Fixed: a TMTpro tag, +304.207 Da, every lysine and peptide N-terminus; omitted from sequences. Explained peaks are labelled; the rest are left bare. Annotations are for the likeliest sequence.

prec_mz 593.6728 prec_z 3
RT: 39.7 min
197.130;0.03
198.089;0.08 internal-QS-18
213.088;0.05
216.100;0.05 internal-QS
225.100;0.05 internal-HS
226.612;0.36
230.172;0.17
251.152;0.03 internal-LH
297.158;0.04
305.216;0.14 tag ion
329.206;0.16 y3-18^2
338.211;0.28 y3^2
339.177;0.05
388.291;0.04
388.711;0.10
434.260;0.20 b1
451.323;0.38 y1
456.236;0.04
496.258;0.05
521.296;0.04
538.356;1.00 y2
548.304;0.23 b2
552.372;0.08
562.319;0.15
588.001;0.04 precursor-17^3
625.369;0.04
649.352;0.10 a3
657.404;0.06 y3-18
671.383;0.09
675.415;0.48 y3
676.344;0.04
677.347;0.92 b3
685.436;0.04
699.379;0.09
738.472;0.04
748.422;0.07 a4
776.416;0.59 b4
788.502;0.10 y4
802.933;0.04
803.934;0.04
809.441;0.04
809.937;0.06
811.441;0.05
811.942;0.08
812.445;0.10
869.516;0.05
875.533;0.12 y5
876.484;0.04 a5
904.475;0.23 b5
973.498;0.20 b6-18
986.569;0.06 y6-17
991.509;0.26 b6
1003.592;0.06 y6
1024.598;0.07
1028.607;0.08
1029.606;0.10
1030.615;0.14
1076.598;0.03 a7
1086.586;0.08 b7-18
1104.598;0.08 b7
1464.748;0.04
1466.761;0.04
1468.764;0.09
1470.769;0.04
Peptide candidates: {"ENEVQSLHSK": "99%"}
Molecular formula: C64[13C]14H129N17[15N]4O25
Monoisotopic mass: 1777.9820 Da
Matched intensity: 70%
Bond coverage: 9 of 9
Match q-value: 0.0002
Source protein: Kinectin (Ktn1, Q61595)
Organism: Mus musculus
Precursor neutral mass: 1777.997 Da

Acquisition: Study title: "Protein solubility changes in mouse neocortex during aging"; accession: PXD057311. The sample under study is from Mus musculus. Recorded for this sample: run type: fraction series; material: neocortex; fraction: basic pH fraction 54. The protein sample was treated with trypsin for digestion. Instrument = Orbitrap Exploris 480; fragmentation = HCD.